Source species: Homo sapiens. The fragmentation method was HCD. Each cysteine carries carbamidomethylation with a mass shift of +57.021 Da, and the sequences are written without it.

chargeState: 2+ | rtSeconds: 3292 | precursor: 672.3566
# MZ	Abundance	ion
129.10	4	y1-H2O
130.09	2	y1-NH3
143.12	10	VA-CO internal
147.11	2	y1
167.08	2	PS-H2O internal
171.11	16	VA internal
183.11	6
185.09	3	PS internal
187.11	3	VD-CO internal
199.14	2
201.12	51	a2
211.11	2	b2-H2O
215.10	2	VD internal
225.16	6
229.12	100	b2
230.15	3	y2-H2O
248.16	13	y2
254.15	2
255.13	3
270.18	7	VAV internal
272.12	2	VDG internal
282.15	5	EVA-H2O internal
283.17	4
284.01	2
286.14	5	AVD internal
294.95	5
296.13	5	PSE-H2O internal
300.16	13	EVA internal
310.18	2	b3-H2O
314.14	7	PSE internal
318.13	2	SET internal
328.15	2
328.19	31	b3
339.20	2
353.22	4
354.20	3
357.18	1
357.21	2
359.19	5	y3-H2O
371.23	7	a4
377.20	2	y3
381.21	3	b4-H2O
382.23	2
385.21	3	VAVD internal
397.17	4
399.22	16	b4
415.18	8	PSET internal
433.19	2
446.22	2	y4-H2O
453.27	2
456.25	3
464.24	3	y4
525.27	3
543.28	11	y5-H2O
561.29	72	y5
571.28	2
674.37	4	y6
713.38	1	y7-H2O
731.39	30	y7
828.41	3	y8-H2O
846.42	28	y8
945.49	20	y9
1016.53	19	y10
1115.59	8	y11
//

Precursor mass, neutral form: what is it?
The neutral mass is 1342.699 Da, from (m/z − 1.00728) × 2.

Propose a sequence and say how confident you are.
VEVAVDGLPSETK
Reliability: secure, 99%

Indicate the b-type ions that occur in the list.
b2, b3 and b4.

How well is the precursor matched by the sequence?
theoretical_mz=672.3563; error=+0.5 ppm.

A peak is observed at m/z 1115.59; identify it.
That's y11 at m/z 1115.59, in other words the last 11 residues (VAVDGLPSETK), charge 1+.

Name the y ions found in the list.
y1, y2, y3, y4, y5, y6, y7, y8, y9, y10 and y11.